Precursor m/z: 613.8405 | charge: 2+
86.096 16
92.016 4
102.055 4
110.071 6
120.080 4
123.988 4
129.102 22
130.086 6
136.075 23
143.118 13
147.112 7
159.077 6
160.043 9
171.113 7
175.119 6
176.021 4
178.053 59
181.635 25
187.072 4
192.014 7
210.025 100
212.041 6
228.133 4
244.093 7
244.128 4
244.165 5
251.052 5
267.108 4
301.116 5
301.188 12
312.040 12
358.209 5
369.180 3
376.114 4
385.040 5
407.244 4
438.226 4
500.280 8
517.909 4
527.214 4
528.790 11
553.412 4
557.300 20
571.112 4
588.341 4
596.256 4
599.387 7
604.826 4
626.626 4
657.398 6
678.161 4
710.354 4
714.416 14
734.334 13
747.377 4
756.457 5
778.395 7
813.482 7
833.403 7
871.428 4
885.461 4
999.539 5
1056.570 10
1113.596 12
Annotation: 86.096 [immonium L/I] | 102.055 [immonium E] | 129.102 [y1-H2O] | 130.086 [y1-NH3] | 143.118 [a2] | 147.112 [y1] | 171.113 [b2] | 228.133 [b3] | 244.093 [int(GGE)] | 244.165 [y2] | 301.116 [int(GGGE)] | 301.188 [y3] | 407.244 [y7 2+] | 500.280 [y9 2+] | 528.790 [y10 2+] | 557.300 [y11 2+] | 599.387 [y5] | 604.826 [p-H2O 2+] | 714.416 [y6] | 813.482 [y7] | 999.539 [y9] | 1056.570 [y10] | 1113.596 [y11]
Potential peptides:
#1 LGGGEVDLK(+57.02)GPK	65%
#2 something unlisted	35%

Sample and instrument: The sample under study is from Mus musculus. Sample conditions: material: keratinocytes; genotype: Cre-inducible TurboID-MAP3K1 transgenic. Proteins were cut into peptides with trypsin. MS2 spectra: HCD, acquired on Orbitrap Eclipse.